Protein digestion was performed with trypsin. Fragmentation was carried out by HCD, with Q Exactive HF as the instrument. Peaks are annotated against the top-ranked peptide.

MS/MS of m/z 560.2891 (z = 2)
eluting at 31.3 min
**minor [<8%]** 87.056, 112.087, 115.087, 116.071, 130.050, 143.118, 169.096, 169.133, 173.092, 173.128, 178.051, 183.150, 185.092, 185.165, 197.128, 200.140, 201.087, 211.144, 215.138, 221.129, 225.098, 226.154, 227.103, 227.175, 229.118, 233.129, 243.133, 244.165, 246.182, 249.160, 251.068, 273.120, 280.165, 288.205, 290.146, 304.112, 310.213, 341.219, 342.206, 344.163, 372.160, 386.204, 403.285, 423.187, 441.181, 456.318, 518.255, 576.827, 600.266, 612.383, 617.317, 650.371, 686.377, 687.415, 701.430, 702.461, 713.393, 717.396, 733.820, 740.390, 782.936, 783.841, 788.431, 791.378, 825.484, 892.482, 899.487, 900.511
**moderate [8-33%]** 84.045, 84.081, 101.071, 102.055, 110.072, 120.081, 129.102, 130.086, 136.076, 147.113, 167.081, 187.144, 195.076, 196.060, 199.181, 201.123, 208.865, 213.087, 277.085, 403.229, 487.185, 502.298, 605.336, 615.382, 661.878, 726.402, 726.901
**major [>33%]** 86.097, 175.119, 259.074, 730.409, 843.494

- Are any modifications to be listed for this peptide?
  Yes, it is modified: oxidation on M2.

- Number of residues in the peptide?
  The peptide has 9 residues.

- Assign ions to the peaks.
  175.119 -> y1 | 290.146 -> y2 | 403.229 -> y3 | 502.298 -> y4 | 615.382 -> y5 | 730.409 -> y6 | 843.494 -> y7 | 277.085 -> b2 | 273.120 -> y2-NH3 | 386.204 -> y3-NH3 | 825.484 -> y7-H2O | 213.087 -> b2-CH4SO | 259.074 -> b2-H2O | 372.160 -> b3-H2O | 487.185 -> b4-H2O | 600.266 -> b5-H2O | 102.055 -> a1 | 201.123 -> int. ID-CO | 229.118 -> int. ID | 84.045 -> imm E-H2O | 86.097 -> imm L/I | 112.087 -> imm R-NH3

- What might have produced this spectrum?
  * EM[Oxidation]IDLVLDR, firm, 99%

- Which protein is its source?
  Tubulin alpha chain (pdam_00000623, A0A3M6TYC2, Pocillopora damicornis), residues 113 to 121 (other genes whose proteins hold it: 2).

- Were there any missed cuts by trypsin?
  Missed cleavages: none.

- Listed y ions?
  y1, y2, y3, y4, y5, y6 and y7.

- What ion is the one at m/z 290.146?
  Ion y2 is the peak at m/z 290.146: the last 2 residues (DR), charge 1+.